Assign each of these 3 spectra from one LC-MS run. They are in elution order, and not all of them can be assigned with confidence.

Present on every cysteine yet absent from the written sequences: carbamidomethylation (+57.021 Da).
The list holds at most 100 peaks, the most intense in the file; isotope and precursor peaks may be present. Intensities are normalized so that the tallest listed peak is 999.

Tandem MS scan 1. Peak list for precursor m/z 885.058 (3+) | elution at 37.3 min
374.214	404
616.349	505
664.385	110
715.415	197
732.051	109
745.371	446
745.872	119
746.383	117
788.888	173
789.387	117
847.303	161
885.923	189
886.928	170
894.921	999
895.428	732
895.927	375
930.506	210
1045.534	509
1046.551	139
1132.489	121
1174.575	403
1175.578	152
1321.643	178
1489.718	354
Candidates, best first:
#1 ASSSGGSDSEPDSPAFEDSQVK[GG]AQR (confidence 0.90)
Monoisotopic mass: 2652.1536 Da; Organism: Mus musculus; Residues whose order the peaks leave open: A1-G5, G6-E10, P11-D12, P14-A15, S19-Q20, A23-R25
Peak labels:
ion	m/z
y_3	374.214
y_4	616.349
y_5	715.415
y_12^2	745.371
y_12^2+i	745.872
y_13^2	788.888
y_13^2+i	789.387
b_10-H2O	847.303
y_15^2	894.921
y_15^2+i	895.428
y_15^2+2i	895.927
y_7	930.506
y_8	1045.534
y_20^2	1132.489
y_9	1174.575
y_9+i	1175.578
y_10	1321.643
y_12	1489.718

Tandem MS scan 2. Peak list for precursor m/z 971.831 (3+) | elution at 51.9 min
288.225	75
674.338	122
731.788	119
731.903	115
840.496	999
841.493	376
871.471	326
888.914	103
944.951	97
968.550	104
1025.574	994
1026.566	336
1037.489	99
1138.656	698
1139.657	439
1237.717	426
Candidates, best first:
#1 KSSAQTAGSDNK[GG]NCLVLGQPGEALVVR (confidence 0.50)
#2 K[GG]SSAQTAGSDNKNCLVLGQPGEALVVR (confidence 0.05)
Peak labels, assuming the first:
ion	m/z
b_7	674.338
y_8	840.496
y_8+i	841.493
b_17^2	944.951
y_9	968.550
y_10	1025.574
b_19^2	1037.489
y_11	1138.656
y_11+i	1139.657
y_12	1237.717

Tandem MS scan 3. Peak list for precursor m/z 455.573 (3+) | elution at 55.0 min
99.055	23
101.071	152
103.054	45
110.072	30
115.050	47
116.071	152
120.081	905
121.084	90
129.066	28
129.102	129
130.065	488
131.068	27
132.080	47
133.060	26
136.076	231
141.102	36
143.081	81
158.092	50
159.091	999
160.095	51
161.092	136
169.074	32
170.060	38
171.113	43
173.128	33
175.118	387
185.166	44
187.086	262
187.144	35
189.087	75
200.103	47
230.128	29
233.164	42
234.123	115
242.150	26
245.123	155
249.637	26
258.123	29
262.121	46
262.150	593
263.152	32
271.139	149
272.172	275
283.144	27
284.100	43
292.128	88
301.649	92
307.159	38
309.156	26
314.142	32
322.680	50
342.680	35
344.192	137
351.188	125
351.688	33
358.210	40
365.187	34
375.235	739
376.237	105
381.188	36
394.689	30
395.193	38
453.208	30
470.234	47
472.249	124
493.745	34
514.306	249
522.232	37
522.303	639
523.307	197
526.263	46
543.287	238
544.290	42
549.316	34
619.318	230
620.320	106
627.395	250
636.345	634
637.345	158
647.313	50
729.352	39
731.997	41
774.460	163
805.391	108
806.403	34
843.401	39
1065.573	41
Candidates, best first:
#1 TK[GG]QAWNFLSR (confidence 0.99)
Monoisotopic mass: 1363.6997 Da; Organism: Mus musculus; Residues whose order the peaks leave open: T1-K2
Peak labels:
ion	m/z
immonium Q	101.071
immonium F	120.081
immonium F+i	121.084
y_1-NH3	158.092
immonium W	159.091
immonium W+i	160.095
y_1	175.118
internal QA	200.103
internal AW-CO	230.128
y_2-NH3	245.123
internal AW	258.123
y_2	262.150
y_2+i	263.152
b_2	344.192
y_3-NH3	358.210
b_5^2	365.187
y_3	375.235
y_3+i	376.237
b_3	472.249
y_4	522.303
y_4+i	523.307
b_4-NH3	526.263
b_4	543.287
b_4+i	544.290
y_5-NH3	619.318
y_5-NH3+i	620.320
y_5	636.345
y_5+i	637.345
y_6-NH3	805.391
b_6	843.401

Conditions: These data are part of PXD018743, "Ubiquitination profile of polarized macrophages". The sample comes from Mus musculus. Cleaved with trypsin. Fragment spectra were generated by HCD and measured on Q Exactive.